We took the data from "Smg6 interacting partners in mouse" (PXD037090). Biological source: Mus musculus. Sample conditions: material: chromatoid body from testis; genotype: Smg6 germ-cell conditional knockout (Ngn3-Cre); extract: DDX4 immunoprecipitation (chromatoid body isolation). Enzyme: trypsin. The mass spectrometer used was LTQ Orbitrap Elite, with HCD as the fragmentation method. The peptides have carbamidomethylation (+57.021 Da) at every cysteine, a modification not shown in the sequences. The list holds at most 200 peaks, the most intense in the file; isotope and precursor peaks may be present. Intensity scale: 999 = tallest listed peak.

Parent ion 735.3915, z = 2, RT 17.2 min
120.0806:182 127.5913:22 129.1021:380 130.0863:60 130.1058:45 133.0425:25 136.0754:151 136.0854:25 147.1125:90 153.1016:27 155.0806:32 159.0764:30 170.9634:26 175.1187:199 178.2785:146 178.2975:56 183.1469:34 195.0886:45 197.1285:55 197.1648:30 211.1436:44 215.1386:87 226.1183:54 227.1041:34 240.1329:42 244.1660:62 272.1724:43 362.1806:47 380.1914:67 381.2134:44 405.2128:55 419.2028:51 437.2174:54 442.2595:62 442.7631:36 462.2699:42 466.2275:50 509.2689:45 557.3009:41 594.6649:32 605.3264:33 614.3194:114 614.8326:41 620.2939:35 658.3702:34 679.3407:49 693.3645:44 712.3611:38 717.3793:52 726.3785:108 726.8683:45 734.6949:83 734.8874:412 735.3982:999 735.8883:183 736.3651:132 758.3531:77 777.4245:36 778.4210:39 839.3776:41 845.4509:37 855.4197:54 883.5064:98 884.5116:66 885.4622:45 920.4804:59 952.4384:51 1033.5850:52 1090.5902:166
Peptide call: ELHGIQVLNSTMK (99%)
Elemental formula: C63H108N18O20S; Calculated mass: 1468.7708 Da; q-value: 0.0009; Protein: Tetratricopeptide repeat protein 12 (Ttc12, Q8BW49); Location: 687-699; Protein's organism: Mus musculus; Neutral mass: 1468.768 Da
Annotation:
y1-H2O 129.1021
y1-NH3 130.0863
y1-H2O isotope 130.1058
y1 147.1125
a2 215.1386
b3-H2O 362.1806
b3 380.1914
b4-H2O 419.2028
b4 437.2174
y4 466.2275
y11-H2O++ 605.3264
y11++ 614.3194
y6 693.3645
prec-H2O++ 726.3785
prec-NH3++ 726.8683
b7 777.4245
y8 920.4804
y9 1033.5850
y10 1090.5902